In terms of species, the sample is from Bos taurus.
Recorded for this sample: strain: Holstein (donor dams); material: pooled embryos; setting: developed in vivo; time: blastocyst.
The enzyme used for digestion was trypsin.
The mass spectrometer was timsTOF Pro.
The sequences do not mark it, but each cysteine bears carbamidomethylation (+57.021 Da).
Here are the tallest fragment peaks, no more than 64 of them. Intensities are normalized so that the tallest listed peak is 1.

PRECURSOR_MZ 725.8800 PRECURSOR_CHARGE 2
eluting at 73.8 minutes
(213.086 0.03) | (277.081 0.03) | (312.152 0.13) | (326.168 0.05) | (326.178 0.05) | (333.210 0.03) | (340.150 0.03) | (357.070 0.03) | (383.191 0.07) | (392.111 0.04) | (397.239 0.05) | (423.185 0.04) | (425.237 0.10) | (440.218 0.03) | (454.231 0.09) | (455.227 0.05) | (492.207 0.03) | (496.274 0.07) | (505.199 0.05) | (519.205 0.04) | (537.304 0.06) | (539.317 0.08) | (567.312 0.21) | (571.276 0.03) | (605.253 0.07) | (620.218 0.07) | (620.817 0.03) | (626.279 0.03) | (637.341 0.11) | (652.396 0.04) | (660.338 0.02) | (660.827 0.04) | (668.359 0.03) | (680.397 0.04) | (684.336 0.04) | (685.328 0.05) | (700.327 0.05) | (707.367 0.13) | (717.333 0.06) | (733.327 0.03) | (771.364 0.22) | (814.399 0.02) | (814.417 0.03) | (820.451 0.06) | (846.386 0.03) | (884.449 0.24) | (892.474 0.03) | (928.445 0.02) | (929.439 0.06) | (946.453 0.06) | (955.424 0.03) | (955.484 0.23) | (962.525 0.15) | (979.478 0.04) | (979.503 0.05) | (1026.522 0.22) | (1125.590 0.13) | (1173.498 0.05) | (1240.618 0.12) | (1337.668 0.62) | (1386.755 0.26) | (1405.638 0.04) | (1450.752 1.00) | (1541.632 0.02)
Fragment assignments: internal PD (213.086) | internal PDV (312.152) | b3 (326.168) | y3 (333.210) | internal PDVA (383.191) | a4 (397.239) | b4 (425.237) | b5 (496.274) | y5 (537.304) | a6 (539.317) | b6 (567.312) | y12^2 (620.817) | a7 (652.396) | y13-H2O^2 (660.338) | y13-NH3^2 (660.827) | b7 (680.397) | y6 (684.336) | y7-CH4SO (707.367) | y7 (771.364) | y8-CH4SO (820.451) | y8 (884.449) | y9 (955.484) | y10-CH4SO (962.525) | y10 (1026.522) | y11 (1125.590) | y12 (1240.618) | y13 (1337.668) | precursor (1450.752)
Sequence: IPDVAALSM(+15.99)GFSVK (confidence 99%)
Mods: oxidation on M9; Elemental formula: C65H107N15O20S; Calculated mass: 1449.7538 Da; Error: -5.7 ppm; Cleavages seen: 10 of 13; Measured neutral mass: 1449.745 Da; Order taken from the database: G10-F11, S12-K14